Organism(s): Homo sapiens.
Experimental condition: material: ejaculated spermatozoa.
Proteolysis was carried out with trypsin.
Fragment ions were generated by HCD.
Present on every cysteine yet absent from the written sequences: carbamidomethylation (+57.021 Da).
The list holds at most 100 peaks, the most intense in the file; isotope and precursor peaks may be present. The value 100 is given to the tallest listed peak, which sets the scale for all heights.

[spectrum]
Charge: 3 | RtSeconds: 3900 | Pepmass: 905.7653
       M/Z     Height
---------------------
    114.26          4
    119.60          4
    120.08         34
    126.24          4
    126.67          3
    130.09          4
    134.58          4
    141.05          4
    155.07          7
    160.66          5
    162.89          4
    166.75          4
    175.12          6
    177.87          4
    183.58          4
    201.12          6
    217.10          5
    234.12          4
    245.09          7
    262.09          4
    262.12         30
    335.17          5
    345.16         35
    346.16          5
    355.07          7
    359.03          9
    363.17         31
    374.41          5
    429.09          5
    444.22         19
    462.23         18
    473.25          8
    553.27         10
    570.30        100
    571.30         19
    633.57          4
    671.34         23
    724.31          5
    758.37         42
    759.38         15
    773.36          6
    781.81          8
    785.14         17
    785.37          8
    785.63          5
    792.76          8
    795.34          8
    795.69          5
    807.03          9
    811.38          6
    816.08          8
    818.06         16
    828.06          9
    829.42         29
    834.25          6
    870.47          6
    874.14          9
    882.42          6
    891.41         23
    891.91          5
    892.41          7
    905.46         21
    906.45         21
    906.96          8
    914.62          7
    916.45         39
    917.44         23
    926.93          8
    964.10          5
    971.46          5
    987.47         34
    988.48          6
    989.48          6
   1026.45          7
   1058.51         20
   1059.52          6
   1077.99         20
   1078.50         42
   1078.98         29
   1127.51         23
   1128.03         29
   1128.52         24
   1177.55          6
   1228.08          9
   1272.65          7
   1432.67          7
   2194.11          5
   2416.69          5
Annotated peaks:
| m/z | ion |
|---|---|
| 175.12 | y1 |
| 473.25 | y4 |
| 570.30 | y5 |
| 671.34 | y6 |
| 758.37 | y7 |
| 829.42 | y8 |
| 916.45 | y9 |
| 987.47 | y10 |
| 1058.51 | y11 |
| 1272.65 | y13 |
| 1432.67 | y14 |
| 785.37 | y15^2+ |
| 891.41 | y17^2+ |
| 926.93 | y18^2+ |
| 1077.99 | y21^2+ |
| 1127.51 | y22^2+ |
| 262.12 | b2 |
| 363.17 | b3 |
| 462.23 | b4 |
| 553.27 | y5-NH3 |
| 882.42 | y17-H2O^2+ |
| 245.09 | b2-NH3 |
| 345.16 | b3-H2O |
| 444.22 | b4-H2O |
| 234.12 | a2 |
| 335.17 | a3 |
| 201.12 | TV internal |
| 120.08 | Imm-F |
| 346.16 | b3-H2O iso1 |
| 571.30 | y5 iso1 |
| 759.38 | y7 iso1 |
| 891.91 | y17^2+ iso1 |
| 892.41 | y17^2+ iso2 |
| 988.48 | y10 iso1 |
| 989.48 | y10 iso2 |
| 1059.52 | y11 iso1 |
Leading candidate: FNTVVSQSAPN(+0.98)HCTLAASASTPPSNR - 0.99
Chemical formula: C113H179N35O41S | Calculated mass: 2714.2718 Da | Mass error: +0.8 ppm | Intensity explained: 59% | Bond coverage: 18 of 25 | Source protein: Centrosome-associated protein ALMS1 (ALMS1, Q8TCU4) | Residues: 3016-3041 | Measured neutral mass: 2714.274 Da | Residues whose order the peaks leave open: F1-N2, S6-S8, P10-N11, T14-L15, P23-N25